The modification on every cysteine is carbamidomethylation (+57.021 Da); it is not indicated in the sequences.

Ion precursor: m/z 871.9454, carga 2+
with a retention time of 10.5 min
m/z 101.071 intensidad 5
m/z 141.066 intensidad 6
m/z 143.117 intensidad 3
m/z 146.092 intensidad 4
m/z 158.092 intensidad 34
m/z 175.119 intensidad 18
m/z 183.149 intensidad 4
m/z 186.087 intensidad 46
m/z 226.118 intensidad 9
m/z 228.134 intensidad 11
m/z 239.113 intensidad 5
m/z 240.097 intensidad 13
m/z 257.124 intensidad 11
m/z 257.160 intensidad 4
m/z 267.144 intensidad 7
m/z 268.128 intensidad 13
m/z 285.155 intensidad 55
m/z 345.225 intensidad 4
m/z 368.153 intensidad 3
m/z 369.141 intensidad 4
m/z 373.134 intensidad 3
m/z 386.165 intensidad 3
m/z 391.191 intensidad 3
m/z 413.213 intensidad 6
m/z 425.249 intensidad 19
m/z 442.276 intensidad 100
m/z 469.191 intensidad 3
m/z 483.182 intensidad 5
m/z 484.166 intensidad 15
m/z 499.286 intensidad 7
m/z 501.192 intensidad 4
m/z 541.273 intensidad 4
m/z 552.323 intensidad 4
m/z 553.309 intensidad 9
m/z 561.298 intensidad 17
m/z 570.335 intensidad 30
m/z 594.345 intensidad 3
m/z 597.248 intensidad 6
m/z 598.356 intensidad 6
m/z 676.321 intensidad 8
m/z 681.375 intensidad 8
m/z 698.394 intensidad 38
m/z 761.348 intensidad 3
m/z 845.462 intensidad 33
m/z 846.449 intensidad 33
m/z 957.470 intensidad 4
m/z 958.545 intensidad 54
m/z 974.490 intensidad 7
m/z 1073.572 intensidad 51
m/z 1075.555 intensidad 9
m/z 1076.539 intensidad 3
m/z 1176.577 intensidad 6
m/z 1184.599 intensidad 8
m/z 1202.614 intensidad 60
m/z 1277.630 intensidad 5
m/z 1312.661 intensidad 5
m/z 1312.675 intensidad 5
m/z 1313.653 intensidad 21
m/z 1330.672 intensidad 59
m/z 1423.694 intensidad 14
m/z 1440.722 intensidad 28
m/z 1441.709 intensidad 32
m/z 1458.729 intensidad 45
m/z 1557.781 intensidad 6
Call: NAVQQEDLFQQPGLR (very strong, 99%)
Elemental formula: C75H119N23O25; Calculated monoisotopic mass: 1741.8747 Da; Mass error: +0.9 ppm; Matched intensity: 79%; Bonds covered: 12 of 14
Ion assignments: 175.119: y1 | 345.225: y3 | 442.276: y4 | 570.335: y5 | 698.394: y6 | 845.462: y7 | 958.545: y8 | 1073.572: y9 | 1202.614: y10 | 1330.672: y11 | 1458.729: y12 | 186.087: b2 | 285.155: b3 | 413.213: b4 | 541.273: b5 | 425.249: y4-17 | 553.309: y5-17 | 1184.599: y10-18 | 1312.661: y11-18 | 1313.653: y11-17 | 1440.722: y12-18 | 1441.709: y12-17 | 267.144: b3-18 | 268.128: b3-17 | 158.092: a2 | 257.160: a3 | 226.118: int. QP | 228.134: int. VQ | 257.124: int. QQ | 368.153: int. QQE-18 | 373.134: int. QED | 386.165: int. QQE | 501.192: int. QQED | 101.071: imm. Q

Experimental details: For digestion, trypsin was used. Acquisition was done on Orbitrap Fusion Lumos.